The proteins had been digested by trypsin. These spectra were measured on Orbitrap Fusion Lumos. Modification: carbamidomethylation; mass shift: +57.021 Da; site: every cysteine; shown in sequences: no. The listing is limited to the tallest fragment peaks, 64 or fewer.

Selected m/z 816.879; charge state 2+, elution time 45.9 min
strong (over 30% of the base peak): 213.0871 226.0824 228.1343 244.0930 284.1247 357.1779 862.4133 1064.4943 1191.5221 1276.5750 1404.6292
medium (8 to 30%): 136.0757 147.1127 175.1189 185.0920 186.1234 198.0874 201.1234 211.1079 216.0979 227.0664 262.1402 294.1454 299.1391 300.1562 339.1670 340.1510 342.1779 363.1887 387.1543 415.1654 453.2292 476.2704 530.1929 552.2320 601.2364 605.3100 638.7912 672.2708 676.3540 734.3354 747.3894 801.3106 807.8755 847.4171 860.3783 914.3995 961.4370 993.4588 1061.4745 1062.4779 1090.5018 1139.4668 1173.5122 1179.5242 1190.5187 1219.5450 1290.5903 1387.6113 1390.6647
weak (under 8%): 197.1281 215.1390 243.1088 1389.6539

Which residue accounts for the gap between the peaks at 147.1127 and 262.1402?
Between the peaks lies a gap of 115.0275, matching aspartate (D), for which the residue mass is 115.0269.

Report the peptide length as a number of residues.
A total of 15 residues.

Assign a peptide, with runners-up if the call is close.
QDLPN(+0.98)AMN(+0.98)AAEITDK
Estimated probability: 0.99

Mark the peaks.
147.11: y1+, 185.09: internal-PN(+0.98)-CO, 197.13: internal-IT-H2O, 213.09: internal-PN(+0.98), 215.14: internal-IT, 216.10: a2+, 226.08: b2-H2O+, 227.07: b2-NH3+, 244.09: b2+, 262.14: y2+, 284.12: internal-PN(+0.98)A, 339.17: b3-H2O+, 340.15: b3-NH3+, 357.18: b3+, 363.19: y3+, 387.15: internal-N(+0.98)AAE, 415.17: internal-PN(+0.98)AM, 476.27: y4+, 530.19: internal-PN(+0.98)AMN(+0.98), 552.23: b5-NH3+, 605.31: y5+, 638.79: y12++, 676.35: y6+, 747.39: y7+, 807.88: prec-H2O++, 862.41: y8+, 993.46: y9+, 1064.49: y10+, 1139.47: b11-H2O+, 1179.52: y11+, 1276.58: y12+, 1389.65: y13+, 1390.66: y13+ iso1

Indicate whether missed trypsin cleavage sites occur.
Count: 0.